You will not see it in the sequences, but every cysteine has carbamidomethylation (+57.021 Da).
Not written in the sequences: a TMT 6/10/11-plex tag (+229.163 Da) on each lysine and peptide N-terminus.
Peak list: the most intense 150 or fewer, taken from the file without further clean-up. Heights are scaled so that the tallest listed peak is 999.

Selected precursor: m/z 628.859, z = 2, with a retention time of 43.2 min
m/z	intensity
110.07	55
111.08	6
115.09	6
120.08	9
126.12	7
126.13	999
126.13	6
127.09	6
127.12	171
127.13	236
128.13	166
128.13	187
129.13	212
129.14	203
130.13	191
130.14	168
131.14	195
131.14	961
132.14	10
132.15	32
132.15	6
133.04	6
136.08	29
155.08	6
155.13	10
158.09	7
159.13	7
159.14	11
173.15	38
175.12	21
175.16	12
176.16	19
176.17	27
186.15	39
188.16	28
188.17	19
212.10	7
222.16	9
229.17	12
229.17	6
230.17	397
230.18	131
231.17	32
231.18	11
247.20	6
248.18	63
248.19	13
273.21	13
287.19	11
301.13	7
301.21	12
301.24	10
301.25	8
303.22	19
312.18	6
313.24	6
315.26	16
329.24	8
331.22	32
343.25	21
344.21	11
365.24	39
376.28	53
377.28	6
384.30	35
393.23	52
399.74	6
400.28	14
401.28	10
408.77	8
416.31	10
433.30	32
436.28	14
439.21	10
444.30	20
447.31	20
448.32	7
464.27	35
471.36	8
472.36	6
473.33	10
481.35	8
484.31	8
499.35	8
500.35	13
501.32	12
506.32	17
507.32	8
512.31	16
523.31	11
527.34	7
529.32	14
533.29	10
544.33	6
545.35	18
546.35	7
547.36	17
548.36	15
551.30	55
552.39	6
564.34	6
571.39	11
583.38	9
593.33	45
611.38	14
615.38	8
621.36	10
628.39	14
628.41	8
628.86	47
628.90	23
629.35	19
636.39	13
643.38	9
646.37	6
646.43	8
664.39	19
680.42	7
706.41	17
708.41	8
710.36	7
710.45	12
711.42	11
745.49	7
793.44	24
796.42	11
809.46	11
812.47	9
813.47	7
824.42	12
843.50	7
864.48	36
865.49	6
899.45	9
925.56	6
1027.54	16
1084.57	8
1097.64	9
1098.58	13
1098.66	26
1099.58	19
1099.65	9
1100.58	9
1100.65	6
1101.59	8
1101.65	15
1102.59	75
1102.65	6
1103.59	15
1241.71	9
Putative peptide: YASLCGK
Estimated confidence: very strong
Modified residues: only the fixed ones
Elemental formula: C50[13C]8H95N11[15N]2O15S
Theoretical neutral mass: 1255.7000 Da
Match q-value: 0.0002
Protein match: Serine/threonine-protein kinase mTOR (MTOR, P42345)
Species: Homo sapiens
Observed mass: 1255.703 Da
Assignments: 376.28 [y1], 433.30 [y2], 593.33 [y3], 706.41 [y4], 793.44 [y5], 864.48 [y6], 393.23 [b1], 464.27 [b2], 551.30 [b3], 664.39 [b4], 824.42 [b5], 533.29 [b3-H2O], 646.37 [b4-H2O], 365.24 [a1], 436.28 [a2], 523.31 [a3], 636.39 [a4], 796.42 [a5], 628.86 [parent^2], 133.04 [imm C(cam)], 136.08 [imm Y], 230.17 [cleaved tag], 126.12 [reporter], 126.13 [reporter], 126.13 [reporter], 127.12 [reporter], 127.13 [reporter], 128.13 [reporter], 128.13 [reporter], 129.13 [reporter], 129.14 [reporter], 130.13 [reporter], 130.14 [reporter], 131.14 [reporter], 131.14 [reporter], 132.14 [reporter+i], 132.15 [reporter+i], 231.17 [cleaved tag+i], 377.28 [y1+i], 629.35 [parent^2+i], 865.49 [y6+i]

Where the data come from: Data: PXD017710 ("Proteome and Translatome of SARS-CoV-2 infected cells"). The sample material stems from Homo sapiens. Sample details: run type: fraction series; material: cells; fraction: 6. Peptides were generated by digestion with trypsin. Tandem mass spectra were obtained on Q Exactive HF by means of HCD fragmentation.